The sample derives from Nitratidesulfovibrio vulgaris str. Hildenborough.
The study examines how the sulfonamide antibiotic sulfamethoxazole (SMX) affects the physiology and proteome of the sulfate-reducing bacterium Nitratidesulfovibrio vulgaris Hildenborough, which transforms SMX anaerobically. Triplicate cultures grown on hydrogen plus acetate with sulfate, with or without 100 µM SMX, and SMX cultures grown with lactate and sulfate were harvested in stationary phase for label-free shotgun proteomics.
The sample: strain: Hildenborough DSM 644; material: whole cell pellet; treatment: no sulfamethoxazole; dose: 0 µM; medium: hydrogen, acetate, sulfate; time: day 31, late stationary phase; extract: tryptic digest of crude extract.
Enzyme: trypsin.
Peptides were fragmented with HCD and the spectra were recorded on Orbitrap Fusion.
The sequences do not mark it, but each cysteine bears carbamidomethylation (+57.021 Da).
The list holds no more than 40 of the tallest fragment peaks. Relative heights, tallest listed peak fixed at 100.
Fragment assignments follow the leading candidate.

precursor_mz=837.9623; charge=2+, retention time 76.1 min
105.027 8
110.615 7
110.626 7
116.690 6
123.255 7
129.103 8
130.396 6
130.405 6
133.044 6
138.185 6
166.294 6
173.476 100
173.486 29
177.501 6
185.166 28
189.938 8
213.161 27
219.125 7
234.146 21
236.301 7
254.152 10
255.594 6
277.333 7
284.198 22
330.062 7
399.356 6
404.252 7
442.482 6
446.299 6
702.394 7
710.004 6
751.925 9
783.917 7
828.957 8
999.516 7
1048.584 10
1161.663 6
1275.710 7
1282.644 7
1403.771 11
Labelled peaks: y2 (234.146), y13 (1403.771), b3-18 (254.152), y9 (1048.584), y14^2 (751.925), y1-18 (129.103), prec-18^2 (828.957), y11 (1275.710), y13^2 (702.394), y4 (446.299), y10 (1161.663)
Best hit: ATVGANLSFRPDVLSK (90%)
Chemical formula: C74H123N21O23; Calculated mass: 1673.9101 Da; Precursor error: -0.0 ppm; Share of listed intensity explained: 22%; Protein's organism: Nitratidesulfovibrio vulgaris; Precursor neutral mass: 1673.910 Da; Order not fixed by the main ion series: A1-T2, G4-A5, S8-D12, V13-L14, S15-K16